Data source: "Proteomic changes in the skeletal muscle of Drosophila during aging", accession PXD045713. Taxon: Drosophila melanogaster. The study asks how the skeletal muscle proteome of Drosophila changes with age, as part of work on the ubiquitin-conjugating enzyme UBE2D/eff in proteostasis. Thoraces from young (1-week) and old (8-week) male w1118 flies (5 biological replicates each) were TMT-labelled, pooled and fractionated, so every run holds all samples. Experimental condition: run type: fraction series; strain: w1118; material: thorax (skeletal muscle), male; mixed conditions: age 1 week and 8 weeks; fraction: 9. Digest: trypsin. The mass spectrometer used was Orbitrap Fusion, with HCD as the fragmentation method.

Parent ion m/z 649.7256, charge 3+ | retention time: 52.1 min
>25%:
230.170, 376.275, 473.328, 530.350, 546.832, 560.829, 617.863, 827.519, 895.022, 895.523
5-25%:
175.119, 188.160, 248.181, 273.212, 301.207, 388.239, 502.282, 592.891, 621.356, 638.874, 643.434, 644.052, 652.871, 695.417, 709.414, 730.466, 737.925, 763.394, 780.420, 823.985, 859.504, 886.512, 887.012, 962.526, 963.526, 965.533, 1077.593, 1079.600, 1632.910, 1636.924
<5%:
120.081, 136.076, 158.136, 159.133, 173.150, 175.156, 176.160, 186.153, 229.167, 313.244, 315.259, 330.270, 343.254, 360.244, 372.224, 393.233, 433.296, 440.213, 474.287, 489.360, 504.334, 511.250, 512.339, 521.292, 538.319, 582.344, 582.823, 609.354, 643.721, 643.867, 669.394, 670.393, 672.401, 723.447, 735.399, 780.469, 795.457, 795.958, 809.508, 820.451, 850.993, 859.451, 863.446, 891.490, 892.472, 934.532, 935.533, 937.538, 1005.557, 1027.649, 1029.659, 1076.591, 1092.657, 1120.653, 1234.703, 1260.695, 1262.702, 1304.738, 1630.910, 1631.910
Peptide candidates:
1. [TMT6plex]-ASNFNK[TMT6plex]PSIGPK[TMT6plex] [99%]
Molecular formula: C80[13C]12H150N19[15N]3O23
Calculated mass: 1946.1558 Da
Precursor mass error: -0.4 ppm
Matched intensity: 52%
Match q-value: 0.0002
Protein: Transgelin (Chd64, Q9VZI1)
Protein positions: 133-144
Protein's organism: Drosophila melanogaster
Precursor neutral mass: 1946.155 Da
Residues the ladder does not order: F4-N5
Labelled peaks:
imm. F 120.081
intact tag 230.170
a1 273.212
b1 301.207
a2 360.244
y1 376.275
b2 388.239
y2 473.328
a3 474.287
b3 502.282
y3-H2O 512.339
y3 530.350
b6 2+ 560.829
y7 2+ 592.891
b7 2+ 609.354
y4 643.434
prec-H2O 3+ 643.721
b8-H2O 2+ 643.867
prec-NH3 3+ 644.052
b8 2+ 652.871
b9 2+ 709.414
y9 2+ 723.447
y5 730.466
a5 735.399
b10 2+ 737.925
b5 763.394
y10 2+ 780.469
y6-H2O 809.508
y11 2+ 823.985
y6 827.519
a6 1092.657
b6 1120.653
b8 1304.738